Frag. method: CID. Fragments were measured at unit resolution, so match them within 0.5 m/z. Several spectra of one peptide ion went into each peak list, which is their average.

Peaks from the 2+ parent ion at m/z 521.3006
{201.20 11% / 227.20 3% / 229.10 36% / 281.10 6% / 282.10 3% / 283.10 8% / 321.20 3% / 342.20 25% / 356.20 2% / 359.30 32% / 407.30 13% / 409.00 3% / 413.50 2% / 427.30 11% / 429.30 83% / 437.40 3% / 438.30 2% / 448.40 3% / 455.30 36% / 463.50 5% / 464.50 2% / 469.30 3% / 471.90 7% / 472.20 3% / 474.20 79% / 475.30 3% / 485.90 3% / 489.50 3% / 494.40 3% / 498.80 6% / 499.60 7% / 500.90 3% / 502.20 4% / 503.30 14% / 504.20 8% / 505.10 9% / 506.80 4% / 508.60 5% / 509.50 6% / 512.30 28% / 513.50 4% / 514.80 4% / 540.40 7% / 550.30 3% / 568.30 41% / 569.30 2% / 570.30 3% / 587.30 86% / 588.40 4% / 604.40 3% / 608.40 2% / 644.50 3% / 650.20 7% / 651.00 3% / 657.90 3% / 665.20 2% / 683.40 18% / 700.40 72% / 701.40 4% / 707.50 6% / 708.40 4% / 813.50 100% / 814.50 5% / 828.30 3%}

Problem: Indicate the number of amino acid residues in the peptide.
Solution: Residue count: 9.

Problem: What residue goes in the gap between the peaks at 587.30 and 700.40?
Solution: A gap of 113.10 fits leucine or isoleucine (L/I), residue mass 113.08.

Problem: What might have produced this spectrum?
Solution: VEIILDPSR (0.99)

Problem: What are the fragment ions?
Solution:
y_7: 813.50
y_5: 587.30
y_4: 474.20
y_6: 700.40
b_5: 568.30
b_2: 229.10
b_4: 455.30
y_3: 359.30
p-18^2: 512.30
b_3: 342.20
b_6: 683.40
y_7^2: 407.30
a_2: 201.20
a_4: 427.30
a_5: 540.40
y_7 13C: 814.50
y_5 13C: 588.40
y_6 13C: 701.40
b_5-18: 550.30
y_4 13C: 475.30
y_5-17: 570.30

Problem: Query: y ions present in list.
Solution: y3, y4, y5, y6 and y7.

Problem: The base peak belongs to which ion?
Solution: The signal at m/z 813.50 is annotated y_7: the last 7 residues (IILDPSR), charge 1+.

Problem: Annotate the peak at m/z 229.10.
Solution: m/z 229.10 is labelled b_2, which refers to the first 2 residues (VE), charge 1+.